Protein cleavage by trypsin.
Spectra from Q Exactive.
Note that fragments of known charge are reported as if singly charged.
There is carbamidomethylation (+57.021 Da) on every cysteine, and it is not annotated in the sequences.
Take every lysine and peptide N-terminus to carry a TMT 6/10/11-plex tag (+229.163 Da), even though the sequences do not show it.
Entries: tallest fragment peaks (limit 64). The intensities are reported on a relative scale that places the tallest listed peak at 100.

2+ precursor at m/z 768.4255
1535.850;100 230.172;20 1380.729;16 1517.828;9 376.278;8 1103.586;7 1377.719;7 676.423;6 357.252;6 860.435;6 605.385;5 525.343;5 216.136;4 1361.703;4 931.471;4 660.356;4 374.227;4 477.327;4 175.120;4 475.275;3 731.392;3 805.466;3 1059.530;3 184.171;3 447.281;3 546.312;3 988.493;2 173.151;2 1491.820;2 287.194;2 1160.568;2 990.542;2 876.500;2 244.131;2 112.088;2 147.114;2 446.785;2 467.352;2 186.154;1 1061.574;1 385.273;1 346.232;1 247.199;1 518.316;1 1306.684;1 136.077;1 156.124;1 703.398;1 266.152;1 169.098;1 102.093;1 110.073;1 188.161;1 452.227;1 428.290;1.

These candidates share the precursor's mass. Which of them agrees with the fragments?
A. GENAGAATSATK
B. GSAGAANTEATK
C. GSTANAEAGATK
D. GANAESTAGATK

GSTANAEAGATK, labeled C.

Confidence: 99%
Interpreted peaks:
ion	m/z
tag ion	230.172
b1	287.194
a2	346.232
b2	374.227
y1	376.278
a3	447.281
b3	475.275
y2	477.327
a4	518.316
b4	546.312
y4	605.385
b5	660.356
y5	676.423
a6	703.398
b6	731.392
y6	805.466
b7	860.435
y7	876.500
b8	931.471
b9	988.493
y8	990.542
b10	1059.530
y9	1061.574
b11	1160.568
prec	1535.850